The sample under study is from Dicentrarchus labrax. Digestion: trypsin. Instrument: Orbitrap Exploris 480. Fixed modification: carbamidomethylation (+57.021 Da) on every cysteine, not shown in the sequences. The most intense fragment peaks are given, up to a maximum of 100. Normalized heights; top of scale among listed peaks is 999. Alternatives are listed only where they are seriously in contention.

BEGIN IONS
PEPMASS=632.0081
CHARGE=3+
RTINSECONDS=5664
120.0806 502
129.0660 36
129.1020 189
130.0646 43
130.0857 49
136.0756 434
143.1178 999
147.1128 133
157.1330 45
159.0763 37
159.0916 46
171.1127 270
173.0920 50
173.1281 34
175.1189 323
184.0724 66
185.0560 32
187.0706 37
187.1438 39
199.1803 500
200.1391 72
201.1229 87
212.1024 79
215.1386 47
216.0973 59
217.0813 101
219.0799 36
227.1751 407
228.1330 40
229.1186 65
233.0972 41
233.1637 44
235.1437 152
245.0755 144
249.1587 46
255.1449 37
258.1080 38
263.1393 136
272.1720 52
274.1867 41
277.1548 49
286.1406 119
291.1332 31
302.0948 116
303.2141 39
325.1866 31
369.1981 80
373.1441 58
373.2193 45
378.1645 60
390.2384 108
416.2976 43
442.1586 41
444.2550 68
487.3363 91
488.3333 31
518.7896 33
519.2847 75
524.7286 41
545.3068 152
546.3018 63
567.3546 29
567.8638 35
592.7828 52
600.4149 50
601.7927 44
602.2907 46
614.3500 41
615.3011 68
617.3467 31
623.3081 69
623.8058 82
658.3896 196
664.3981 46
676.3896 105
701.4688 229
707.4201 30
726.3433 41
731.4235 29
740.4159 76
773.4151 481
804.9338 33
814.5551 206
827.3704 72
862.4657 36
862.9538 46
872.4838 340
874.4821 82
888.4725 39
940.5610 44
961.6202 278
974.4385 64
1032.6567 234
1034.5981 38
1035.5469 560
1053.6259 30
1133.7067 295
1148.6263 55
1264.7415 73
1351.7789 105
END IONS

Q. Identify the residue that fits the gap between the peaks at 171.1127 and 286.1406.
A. Spacing 115.0279 -> aspartate (D), residue mass 115.0269.

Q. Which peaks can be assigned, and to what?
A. 175.12 = y1, 303.21 = y2, 416.30 = y3, 487.34 = y4, 600.41 = y5, 701.47 = y6, 814.56 = y7, 961.62 = y8, 1032.66 = y9, 1133.71 = y10, 567.35 = y10^2, 1264.74 = y11, 1351.78 = y12, 676.39 = y12^2, 740.42 = y14^2, 804.93 = y15^2, 862.47 = y16^2, 171.11 = b2, 286.14 = b3, 200.14 = y3-NH3^2, 731.42 = y14-H2O^2, 143.12 = a2, 216.10 = GAS internal, 258.11 = EGA internal, 120.08 = Imm-F

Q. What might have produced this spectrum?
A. GIDEGASMTAFITLALKR
Chance of being right: 99%
Close rivals: n/a
Looks chimeric with: ILYVDLTATPR (2+, m/z 631.36): 227.18 = b2, 272.17 = y2, 373.22 = y3, 390.24 = b3, 444.26 = y4, 545.31 = y5, 658.39 = y6, 773.42 = y7, 872.48 = y8, 1035.55 = y9, 1148.63 = y10